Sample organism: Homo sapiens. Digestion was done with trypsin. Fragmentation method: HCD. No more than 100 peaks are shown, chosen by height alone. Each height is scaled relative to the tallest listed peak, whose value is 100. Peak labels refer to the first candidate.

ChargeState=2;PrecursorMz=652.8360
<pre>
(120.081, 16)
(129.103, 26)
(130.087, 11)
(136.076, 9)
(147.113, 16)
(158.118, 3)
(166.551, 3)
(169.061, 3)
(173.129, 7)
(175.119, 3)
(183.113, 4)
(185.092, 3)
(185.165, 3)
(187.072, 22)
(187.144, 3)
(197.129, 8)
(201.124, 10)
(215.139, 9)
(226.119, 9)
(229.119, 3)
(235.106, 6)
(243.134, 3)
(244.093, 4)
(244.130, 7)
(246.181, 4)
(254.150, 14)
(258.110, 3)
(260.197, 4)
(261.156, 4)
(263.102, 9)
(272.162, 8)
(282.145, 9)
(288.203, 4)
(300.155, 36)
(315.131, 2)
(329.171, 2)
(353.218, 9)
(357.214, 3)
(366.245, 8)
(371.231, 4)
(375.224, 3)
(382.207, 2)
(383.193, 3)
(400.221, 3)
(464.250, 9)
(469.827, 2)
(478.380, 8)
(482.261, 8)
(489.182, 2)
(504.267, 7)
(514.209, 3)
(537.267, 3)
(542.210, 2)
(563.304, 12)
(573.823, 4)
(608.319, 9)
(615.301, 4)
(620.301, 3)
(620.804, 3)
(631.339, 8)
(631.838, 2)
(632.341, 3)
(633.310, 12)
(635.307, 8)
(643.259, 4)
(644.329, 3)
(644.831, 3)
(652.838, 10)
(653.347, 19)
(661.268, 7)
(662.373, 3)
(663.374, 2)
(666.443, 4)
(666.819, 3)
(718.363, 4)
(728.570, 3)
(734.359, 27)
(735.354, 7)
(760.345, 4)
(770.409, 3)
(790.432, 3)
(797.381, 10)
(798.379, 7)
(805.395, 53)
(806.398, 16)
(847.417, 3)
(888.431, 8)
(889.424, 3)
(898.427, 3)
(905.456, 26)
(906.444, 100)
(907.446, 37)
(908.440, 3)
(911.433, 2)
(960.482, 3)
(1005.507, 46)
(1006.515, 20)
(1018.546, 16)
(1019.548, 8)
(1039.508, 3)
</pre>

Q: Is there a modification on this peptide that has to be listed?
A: Yes, it is modified: deamidation on Q9.

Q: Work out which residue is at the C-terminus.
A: K (lysine).

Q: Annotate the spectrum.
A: 147.11 is y1 +K | 246.18 is y2 +V | 375.22 is y3 +E | 504.27 is y4 +Q[Deamidated] | 633.31 is y5 +E | 734.36 is y6 +T | 805.40 is y7 +A | 906.44 is y8 +T | 1005.51 is y9 +V | 187.07 is b2 +EG | 300.16 is b3 +I | 129.10 is y1-18 | 130.09 is y1-17 | 357.21 is y3-18 | 615.30 is y5-18 | 888.43 is y8-18 | 169.06 is b2-18 | 282.15 is b3-18 | 482.26 is b5-18 | 272.16 is a3 | 173.13 is internal VT-28 | 183.11 is internal VT-18 | 201.12 is internal VT | 229.12 is internal EV | 371.23 is internal GIVT | 489.18 is internal TEQ[Deamidated]E | 806.40 is y7 isotope | 907.45 is y8 isotope | 1006.52 is y9 isotope

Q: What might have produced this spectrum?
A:
#1 EGIVTATEQ[Deamidated]EVK [0.99]